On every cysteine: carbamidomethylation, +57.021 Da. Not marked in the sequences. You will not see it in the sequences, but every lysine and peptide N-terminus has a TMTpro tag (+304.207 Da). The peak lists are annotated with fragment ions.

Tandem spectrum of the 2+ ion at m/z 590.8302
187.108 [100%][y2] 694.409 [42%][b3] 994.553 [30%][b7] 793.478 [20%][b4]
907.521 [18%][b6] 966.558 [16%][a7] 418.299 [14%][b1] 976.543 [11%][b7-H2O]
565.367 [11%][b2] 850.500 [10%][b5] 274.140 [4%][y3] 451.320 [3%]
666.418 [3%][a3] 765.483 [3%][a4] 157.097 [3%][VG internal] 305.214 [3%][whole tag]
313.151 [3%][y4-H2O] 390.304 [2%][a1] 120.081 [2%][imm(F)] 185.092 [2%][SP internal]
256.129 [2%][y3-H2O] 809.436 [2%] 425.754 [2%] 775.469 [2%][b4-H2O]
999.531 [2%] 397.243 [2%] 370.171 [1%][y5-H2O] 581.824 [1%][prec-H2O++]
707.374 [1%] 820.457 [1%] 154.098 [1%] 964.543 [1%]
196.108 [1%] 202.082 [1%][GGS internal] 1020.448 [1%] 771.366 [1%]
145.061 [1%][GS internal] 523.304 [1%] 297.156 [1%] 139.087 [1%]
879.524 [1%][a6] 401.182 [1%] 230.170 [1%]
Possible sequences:
1. LFEVGGSPA	firm
PTMs: only the fixed ones
Formula: C48[13C]7H86N10[15N]2O16
Monoisotopic mass: 1179.6460 Da
Mass error: -0.2 ppm
Bonds covered: 7 of 8
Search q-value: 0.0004
Observed mass: 1179.646 Da
Termini: one end was not made by the enzyme
Order taken from the database: P8-A9

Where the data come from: organism=Mus musculus. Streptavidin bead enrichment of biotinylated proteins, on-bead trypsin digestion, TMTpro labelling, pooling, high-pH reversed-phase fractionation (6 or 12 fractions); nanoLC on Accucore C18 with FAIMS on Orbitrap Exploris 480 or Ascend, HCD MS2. Conditions of this sample: extract: streptavidin-enriched biotinylated proteins; fraction: fraction 5. Enzymatic digestion was performed using trypsin. Fragmented by HCD.